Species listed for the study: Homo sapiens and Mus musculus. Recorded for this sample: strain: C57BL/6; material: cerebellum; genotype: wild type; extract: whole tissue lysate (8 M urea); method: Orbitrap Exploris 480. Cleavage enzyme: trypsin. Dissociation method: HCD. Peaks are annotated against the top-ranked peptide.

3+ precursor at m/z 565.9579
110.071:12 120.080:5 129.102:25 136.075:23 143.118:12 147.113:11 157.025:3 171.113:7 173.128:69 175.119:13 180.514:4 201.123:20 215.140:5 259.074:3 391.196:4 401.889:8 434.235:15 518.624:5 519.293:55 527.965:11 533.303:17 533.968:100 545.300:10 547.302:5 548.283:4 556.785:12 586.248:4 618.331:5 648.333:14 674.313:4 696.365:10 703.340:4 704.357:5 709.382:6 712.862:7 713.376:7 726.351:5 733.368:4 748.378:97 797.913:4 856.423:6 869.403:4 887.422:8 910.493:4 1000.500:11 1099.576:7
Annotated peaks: {"y1 +R": 175.119, "y4 +GTT": 434.235, "y5 +V": 533.303, "y6 +Y": 696.365, "y8 +TL": 910.493, "y12^2": 648.333, "y13^2 +E": 712.862, "y14^2 +A": 748.378, "y15^2 +V": 797.913, "b2 +TV": 201.123, "b9": 887.422, "b10 +L": 1000.500, "b9-18": 869.403, "a2": 173.128, "internal VA-28": 143.118, "internal VA": 171.113, "internal TL": 215.140, "Imm-Y": 136.075}
Ranking:
1. TVAEGRGDTLYVGTTR (0.99)
Matched intensity: 50%
Backbone bonds with an ion: 10 of 15
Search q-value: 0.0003
Measured neutral mass: 1694.852 Da
Order taken from the database: G5-D8, G13-T15